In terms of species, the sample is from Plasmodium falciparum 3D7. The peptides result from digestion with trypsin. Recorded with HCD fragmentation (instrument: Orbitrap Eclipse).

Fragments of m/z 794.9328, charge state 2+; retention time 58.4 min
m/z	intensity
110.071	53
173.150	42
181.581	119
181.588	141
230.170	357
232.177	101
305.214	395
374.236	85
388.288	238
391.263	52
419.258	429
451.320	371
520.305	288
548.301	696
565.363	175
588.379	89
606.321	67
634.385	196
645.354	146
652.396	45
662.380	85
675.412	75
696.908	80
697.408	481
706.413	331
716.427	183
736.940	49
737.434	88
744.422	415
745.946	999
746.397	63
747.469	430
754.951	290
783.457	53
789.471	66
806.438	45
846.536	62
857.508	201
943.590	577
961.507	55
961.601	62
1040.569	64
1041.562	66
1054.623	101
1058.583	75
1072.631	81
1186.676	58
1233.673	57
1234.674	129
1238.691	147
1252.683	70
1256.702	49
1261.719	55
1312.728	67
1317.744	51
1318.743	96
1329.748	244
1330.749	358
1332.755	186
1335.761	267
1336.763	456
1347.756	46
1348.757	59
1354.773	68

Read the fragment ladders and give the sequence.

Converting the precursor at m/z 794.9328 (2+) to neutral mass gives 1587.851 Da.

y series, read from the C-terminus, beginning at water plus a proton (19.018):
y1 451.320: +432.302 = K(+304.21)
y2 565.363: +114.043 = N
y ion 1041.562: +476.199 = an unassigned stretch
Going from the last y ion to the whole peptide (MH+): 547.30 = a gap that may be D + Q, or E + N, or G + W, after taking off the terminal +304.21 (this step gives no order)

The b series is read from the N-terminus and starts from a proton (1.007):
b1 419.258: +418.251 = N with the terminal +304.21
b2 548.301: +129.043 = E
b3 645.354: +97.053 = P
b4 744.422: +99.068 = V
b5 857.508: +113.086 = L/I
MH+ minus water minus the last b ion: 713.34 = an unassigned stretch

Between the cleavages of b 857.508 and y 565.363, by the precursor mass: 166.99 = S(+79.97)

Record: peptide (+304.21)-NEPVLS(+79.97)NK(+304.21), matched; mass 1587.852 Da, calculated. The steps do not tell L from I, so the letters chosen there are not shown by the ladders.

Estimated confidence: 99%
Assigned peaks: intact tag = 305.21 | y4-H3PO4++ = 374.24 | a1+ = 391.26 | b1+ = 419.26 | y1+ = 451.32 | a2+ = 520.31 | b2+ = 548.30 | y2+ = 565.36 | y3-H3PO4+ = 634.39 | b3+ = 645.35 | a4+ = 716.43 | b4+ = 744.42 | p-H3PO4++ = 745.95 | y4-H3PO4+ = 747.47 | y5-H3PO4+ = 846.54 | b5+ = 857.51 | y6-H3PO4+ = 943.59 | b7-H3PO4+ = 1040.57 | y6+ = 1041.56 | y7-H3PO4+ = 1072.63